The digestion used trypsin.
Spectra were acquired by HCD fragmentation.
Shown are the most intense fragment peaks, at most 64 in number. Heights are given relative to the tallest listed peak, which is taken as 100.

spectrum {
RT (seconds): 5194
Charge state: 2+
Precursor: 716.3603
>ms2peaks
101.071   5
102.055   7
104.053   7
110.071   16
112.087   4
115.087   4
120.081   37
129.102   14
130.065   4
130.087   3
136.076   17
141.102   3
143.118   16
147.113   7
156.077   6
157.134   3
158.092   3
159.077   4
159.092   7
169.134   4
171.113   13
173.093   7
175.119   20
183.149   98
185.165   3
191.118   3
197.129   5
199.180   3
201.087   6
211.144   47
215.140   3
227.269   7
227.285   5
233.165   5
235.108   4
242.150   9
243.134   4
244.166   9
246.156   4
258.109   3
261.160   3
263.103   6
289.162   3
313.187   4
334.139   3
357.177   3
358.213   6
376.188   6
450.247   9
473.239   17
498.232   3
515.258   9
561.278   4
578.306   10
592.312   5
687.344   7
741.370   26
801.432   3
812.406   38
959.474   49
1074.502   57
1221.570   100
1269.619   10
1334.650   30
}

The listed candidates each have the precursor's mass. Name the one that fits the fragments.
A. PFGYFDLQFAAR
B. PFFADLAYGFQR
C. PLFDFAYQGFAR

Option: C; peptide: PLFDFAYQGFAR. b and y ions matched: 4 for A, 4 for B and 13 for C.

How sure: 0.99
Annotation: 175.119: y1, 246.156: y2, 450.247: y4, 578.306: y5, 741.370: y6, 812.406: y7, 959.474: y8, 1074.502: y9, 1221.570: y10, 1334.650: y11, 211.144: b2, 358.213: b3, 473.239: b4, 158.092: y1-NH3, 561.278: y5-NH3, 183.149: a2, 233.165: int LF-CO, 235.108: int AY, 261.160: int LF, 263.103: int FD, 334.139: int DFA, 376.188: int LFD, 101.071: immonium Q, 112.087: immonium R-NH3, 120.081: immonium F, 136.076: immonium Y